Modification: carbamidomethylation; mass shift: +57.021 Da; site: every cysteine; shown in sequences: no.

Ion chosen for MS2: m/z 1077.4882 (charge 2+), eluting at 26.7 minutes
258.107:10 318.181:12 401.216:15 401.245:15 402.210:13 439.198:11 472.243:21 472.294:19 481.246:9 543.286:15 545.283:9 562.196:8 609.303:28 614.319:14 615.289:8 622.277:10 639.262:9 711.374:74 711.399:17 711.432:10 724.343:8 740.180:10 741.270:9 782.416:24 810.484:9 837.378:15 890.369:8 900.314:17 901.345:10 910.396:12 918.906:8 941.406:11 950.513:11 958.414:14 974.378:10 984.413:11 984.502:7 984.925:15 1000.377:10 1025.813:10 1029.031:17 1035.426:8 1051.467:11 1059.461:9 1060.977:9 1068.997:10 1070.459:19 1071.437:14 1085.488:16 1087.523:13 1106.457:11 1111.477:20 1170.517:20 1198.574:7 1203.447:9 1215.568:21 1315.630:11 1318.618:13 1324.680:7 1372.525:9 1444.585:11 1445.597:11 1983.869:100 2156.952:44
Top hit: AVFYQDDTQ[Deamidated]TSDAPAAAEPR
Confidence: 55%
Lower-ranked matches: AVFYQDDTQTSDAPAAAEPR selected as M+1 (prob. 35%)
Species: Caulobacter vibrioides
Neutral mass: 2152.962 Da
Fragment ions (first sequence): b3 318.181 | y3 401.216 | internal FYQ 439.198 | y4 472.243 | b4 481.246 | y5 543.286 | b5 609.303 | y6 614.319 | y7 711.374 | b6 724.343 | y8 782.416 | y16^2 837.378 | y17-NH3^2 910.396 | y17^2 918.906 | b10 1170.517 | y13 1315.630 | y18 1983.869

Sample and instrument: The sample material stems from Caulobacter vibrioides NA1000. Sample details: strain: NA1000; medium: PYE. enzyme=trypsin. MS/MS acquired on timsTOF Pro.